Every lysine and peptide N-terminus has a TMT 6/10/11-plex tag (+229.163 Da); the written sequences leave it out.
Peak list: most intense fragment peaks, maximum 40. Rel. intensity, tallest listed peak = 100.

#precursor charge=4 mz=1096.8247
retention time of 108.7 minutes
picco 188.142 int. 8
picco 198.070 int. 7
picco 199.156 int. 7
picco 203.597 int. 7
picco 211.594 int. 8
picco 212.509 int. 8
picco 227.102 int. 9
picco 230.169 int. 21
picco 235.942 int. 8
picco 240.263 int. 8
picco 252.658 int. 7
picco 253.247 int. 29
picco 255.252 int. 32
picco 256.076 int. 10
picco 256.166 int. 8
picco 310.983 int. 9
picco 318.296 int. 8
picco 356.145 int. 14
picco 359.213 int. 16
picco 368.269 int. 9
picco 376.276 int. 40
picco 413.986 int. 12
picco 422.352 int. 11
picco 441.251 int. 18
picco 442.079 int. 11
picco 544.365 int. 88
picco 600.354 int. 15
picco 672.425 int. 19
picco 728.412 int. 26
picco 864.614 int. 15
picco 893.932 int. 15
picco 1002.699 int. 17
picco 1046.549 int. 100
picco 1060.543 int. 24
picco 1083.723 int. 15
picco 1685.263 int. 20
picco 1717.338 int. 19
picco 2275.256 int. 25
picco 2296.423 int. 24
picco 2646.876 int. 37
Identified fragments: int. PE (227.102), tag ion (230.169), int. PEE (356.145), b1 (359.213), y1 (376.276), int. PPVF (441.251), y3 (544.365), b3 (600.354), y5 (672.425), b4 (728.412), b7 (1046.549), y9 (1060.543)
Match: EIQQFGNPPVFPEEVVEELESVAIVESVGDESGAPAK - tentative
Neutral mass: 4383.270 Da

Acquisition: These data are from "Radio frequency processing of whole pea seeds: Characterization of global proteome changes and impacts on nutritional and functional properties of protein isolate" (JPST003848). Species: Lathyrus oleraceus subsp. oleraceus. Recorded for this sample: material: seed protein isolate. Protein cleavage by trypsin. The spectra were recorded on Q Exactive.